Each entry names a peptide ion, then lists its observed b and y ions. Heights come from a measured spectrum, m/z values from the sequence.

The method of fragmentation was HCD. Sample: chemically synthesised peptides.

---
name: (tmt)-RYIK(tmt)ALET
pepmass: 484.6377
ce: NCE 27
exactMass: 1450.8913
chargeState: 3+
mz: [120.066, 193.639, 249.108, 275.171, 510.342, 545.860, 602.403, 662.419, 666.924, 790.487, 903.571, 1066.635]
intensity: [45, 15, 5, 10, 20, 30, 60, 10, 100, 10, 10, 10]
annotation: ["y1", "b1 2+", "y2", "b2 2+", "b4 2+", "b5 2+", "b6 2+", "b3", "b7 2+", "y5", "y6", "y7"]

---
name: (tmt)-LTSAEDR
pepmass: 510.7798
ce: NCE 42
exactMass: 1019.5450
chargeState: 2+
mz: [175.119, 290.146, 343.254, 444.302, 531.334, 602.371, 678.305, 731.414, 846.441]
intensity: [100, 41, 18, 11, 16, 22, 16, 16, 15]
annotation: ["y1", "y2", "b1", "b2", "b3", "b4", "y6", "b5", "b6"]

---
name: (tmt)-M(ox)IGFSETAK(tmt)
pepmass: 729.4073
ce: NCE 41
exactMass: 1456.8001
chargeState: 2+
mz: [376.276, 377.206, 447.313, 490.290, 547.311, 548.361, 677.403, 694.380, 764.435, 781.412, 911.504, 968.525, 1081.609]
intensity: [100, 56, 75, 8, 4, 93, 43, 4, 81, 3, 33, 100, 54]
annotation: ["y1", "b1", "y2", "b2", "b3", "y3", "y4", "b4", "y5", "b5", "y6", "y7", "y8"]

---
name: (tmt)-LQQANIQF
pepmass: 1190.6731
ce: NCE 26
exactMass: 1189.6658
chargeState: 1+
mz: [294.145, 343.254, 471.313, 599.371, 670.409, 784.451, 848.426, 897.536, 1025.594]
intensity: [2, 10, 17, 30, 38, 69, 3, 100, 78]
annotation: ["y2", "b1", "b2", "b3", "b4", "b5", "y7", "b6", "b7"]

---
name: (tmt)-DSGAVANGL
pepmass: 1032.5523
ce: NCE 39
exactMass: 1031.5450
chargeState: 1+
mz: [345.197, 432.229, 489.251, 560.288, 659.356, 730.393, 844.436, 901.458]
intensity: [36, 16, 49, 100, 31, 10, 4, 1]
annotation: ["b1", "b2", "b3", "b4", "b5", "b6", "b7", "b8"]

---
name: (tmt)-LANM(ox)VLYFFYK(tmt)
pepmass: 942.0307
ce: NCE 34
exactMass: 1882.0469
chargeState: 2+
mz: [343.254, 376.276, 414.291, 528.334, 539.339, 675.370, 686.407, 774.438, 833.476, 887.522, 996.539, 1050.586, 1109.623, 1197.654, 1208.692]
intensity: [100, 93, 53, 40, 60, 27, 53, 27, 60, 27, 53, 27, 40, 7, 13]
annotation: ["b1", "y1", "b2", "b3", "y2", "b4", "y3", "b5", "y4", "b6", "y5", "b7", "y6", "b8", "y7"]

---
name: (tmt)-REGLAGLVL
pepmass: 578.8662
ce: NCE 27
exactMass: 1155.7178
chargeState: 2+
mz: [132.102, 231.170, 343.213, 378.732, 407.243, 463.785, 513.319, 515.314, 813.478, 926.562, 1025.630]
intensity: [3, 13, 1, 3, 3, 32, 100, 1, 1, 6, 1]
annotation: ["y1", "y2", "b4 2+", "b5 2+", "b6 2+", "b7 2+", "b8 2+", "b2", "b6", "b7", "b8"]

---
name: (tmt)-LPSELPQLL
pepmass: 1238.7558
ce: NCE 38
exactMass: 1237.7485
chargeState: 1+
mz: [132.102, 245.186, 343.254, 373.245, 440.307, 470.297, 527.339, 583.381, 656.382, 769.466, 866.518, 994.577, 1107.661]
intensity: [2, 1, 100, 2, 6, 14, 13, 1, 93, 23, 2, 5, 1]
annotation: ["y1", "y2", "b1", "y3", "b2", "y4", "b3", "y5", "b4", "b5", "b6", "b7", "b8"]

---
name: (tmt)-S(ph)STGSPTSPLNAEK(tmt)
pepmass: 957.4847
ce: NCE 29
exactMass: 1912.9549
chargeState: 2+
mz: [376.276, 397.169, 484.201, 505.318, 576.355, 585.248, 593.337, 642.270, 690.398, 729.302, 803.482, 826.355, 900.535, 927.402, 987.567, 1088.615, 1185.668, 1272.700, 1329.721, 1338.614, 1409.651, 1430.769, 1517.801, 1538.694]
intensity: [77, 42, 6, 31, 29, 8, 7, 11, 28, 27, 3, 3, 100, 4, 39, 5, 91, 14, 19, 6, 4, 8, 18, 5]
annotation: ["y1", "b1", "b2", "y2", "y3", "b3", "y9 2+", "b4", "y4", "b5", "y5", "b6", "y6", "b7", "y7", "y8", "y9", "y10", "y11", "b11", "b12", "y12", "y13", "b13"]

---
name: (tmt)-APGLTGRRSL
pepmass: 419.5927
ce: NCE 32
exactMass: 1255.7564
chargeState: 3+
mz: [132.102, 219.134, 294.682, 301.207, 345.206, 375.235, 441.772, 455.282, 478.785, 519.822, 563.338, 568.366, 689.405]
intensity: [2, 2, 2, 28, 3, 4, 2, 100, 34, 2, 3, 32, 2]
annotation: ["y1", "y2", "y5 2+", "b1", "y6 2+", "y3", "b7 2+", "b3", "y9 2+", "b8 2+", "b9 2+", "b4", "y6"]

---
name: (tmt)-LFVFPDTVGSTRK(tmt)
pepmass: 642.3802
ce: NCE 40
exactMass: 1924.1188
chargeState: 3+
mz: [317.216, 343.254, 360.732, 376.276, 389.243, 438.777, 489.301, 490.323, 546.814, 589.391, 595.341, 668.875, 718.409, 720.457, 736.460, 777.478, 791.943, 876.546, 948.539, 977.594, 1092.621, 1189.674, 1336.742]
intensity: [7, 86, 4, 78, 7, 7, 89, 100, 4, 88, 32, 29, 10, 5, 67, 16, 19, 14, 38, 27, 10, 66, 21]
annotation: ["y3 2+", "b1", "y4 2+", "y1", "y5 2+", "y6 2+", "y7 2+", "b2", "y8 2+", "b3", "y9 2+", "y10 2+", "y11 2+", "y4", "b4", "y5", "y12 2+", "y6", "b6", "y7", "y8", "y9", "y10"]